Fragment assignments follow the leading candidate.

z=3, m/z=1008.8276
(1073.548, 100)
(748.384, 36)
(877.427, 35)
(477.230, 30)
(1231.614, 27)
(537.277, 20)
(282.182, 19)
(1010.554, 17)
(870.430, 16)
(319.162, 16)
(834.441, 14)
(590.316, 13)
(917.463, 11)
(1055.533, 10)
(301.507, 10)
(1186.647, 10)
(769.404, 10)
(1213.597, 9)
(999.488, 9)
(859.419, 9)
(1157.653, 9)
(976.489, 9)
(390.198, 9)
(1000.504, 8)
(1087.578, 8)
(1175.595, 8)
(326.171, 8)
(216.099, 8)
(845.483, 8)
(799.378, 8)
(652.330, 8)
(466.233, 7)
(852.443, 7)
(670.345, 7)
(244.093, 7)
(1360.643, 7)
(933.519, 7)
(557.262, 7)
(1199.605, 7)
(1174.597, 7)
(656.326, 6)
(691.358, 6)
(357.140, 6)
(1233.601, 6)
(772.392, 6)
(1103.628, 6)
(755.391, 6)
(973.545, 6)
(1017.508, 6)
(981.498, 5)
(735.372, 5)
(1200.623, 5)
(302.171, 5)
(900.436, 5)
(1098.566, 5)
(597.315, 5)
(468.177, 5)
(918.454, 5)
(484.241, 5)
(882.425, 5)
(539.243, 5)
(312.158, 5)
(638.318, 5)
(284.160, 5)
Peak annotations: 319.16 y3, 390.20 y4, 477.23 y5, 590.32 y6, 691.36 y7, 748.38 y8, 877.43 y9, 976.49 y10, 1073.55 y11, 537.28 y11^2, 1174.60 y12, 1231.61 y13, 1360.64 y14, 1017.51 b10, 859.42 y9-H2O, 1055.53 y11-H2O, 1213.60 y13-H2O, 282.18 b3-H2O, 656.33 b7-H2O, 769.40 b8-H2O, 999.49 b10-H2O, 1098.57 b11-H2O, 1199.61 b12-H2O, 216.10 internal TN, 244.09 internal NE, 284.16 internal TVT-H2O, 302.17 internal TVT, 326.17 internal PVE, 484.24 internal PVEGT, 1175.60 y12 M+1
Hits:
1. VTVTDGTLTEVTMTTNEGTPVEGTLSADGK 0.90
Chemical formula: C125H210N32O52S; Bonds covered: 13 of 29; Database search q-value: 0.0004; Neutral mass: 3023.461 Da

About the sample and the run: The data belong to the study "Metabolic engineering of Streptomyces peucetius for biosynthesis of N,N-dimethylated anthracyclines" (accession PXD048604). Sample species: Streptomyces peucetius subsp. caesius. Protease used: trypsin. Which instrument and fragmentation? Q Exactive HF and HCD.